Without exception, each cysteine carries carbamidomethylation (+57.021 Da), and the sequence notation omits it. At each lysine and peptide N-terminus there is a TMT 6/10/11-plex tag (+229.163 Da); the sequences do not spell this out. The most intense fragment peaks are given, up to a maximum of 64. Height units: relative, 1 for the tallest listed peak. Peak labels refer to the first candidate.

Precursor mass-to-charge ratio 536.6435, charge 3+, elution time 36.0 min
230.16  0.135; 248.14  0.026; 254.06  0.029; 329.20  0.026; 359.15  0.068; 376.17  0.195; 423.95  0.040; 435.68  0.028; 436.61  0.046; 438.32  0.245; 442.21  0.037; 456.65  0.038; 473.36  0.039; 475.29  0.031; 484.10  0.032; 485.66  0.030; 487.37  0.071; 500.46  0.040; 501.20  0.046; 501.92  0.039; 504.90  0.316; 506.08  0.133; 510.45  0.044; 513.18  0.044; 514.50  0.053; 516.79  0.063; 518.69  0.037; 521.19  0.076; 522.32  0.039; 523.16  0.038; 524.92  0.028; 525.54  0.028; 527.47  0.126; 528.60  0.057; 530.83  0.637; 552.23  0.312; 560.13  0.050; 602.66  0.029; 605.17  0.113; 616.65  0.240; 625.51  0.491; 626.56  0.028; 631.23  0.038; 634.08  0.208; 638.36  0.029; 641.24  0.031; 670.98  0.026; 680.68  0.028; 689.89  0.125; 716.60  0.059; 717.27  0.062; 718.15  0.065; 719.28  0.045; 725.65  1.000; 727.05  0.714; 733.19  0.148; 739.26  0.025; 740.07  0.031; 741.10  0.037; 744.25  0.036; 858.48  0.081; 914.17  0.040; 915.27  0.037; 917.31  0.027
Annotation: 376.17: y1, 504.90: y2, 634.08: y3, 733.19: y4, 625.51: y8++, 605.17: b3, 438.32: b5++, 552.23: b7++ or y7++, 530.83: p-H2O+++
ID: EFVNRVEEK, probability 0.99
Modified residues: only the fixed ones; Matched intensity: 37%; Bond coverage: 6 of 8; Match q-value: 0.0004; Protein: Choline-phosphate cytidylyltransferase B (Pcyt1b, Q811Q9); Location: 262-270

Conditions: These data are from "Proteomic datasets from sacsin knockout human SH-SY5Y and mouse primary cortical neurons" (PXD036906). Sampled organism(s): Mus musculus. Proteins were subjected to digestion with trypsin. Fragmentation was done with CID. MS2 resolution: low (0.5 m/z tolerance).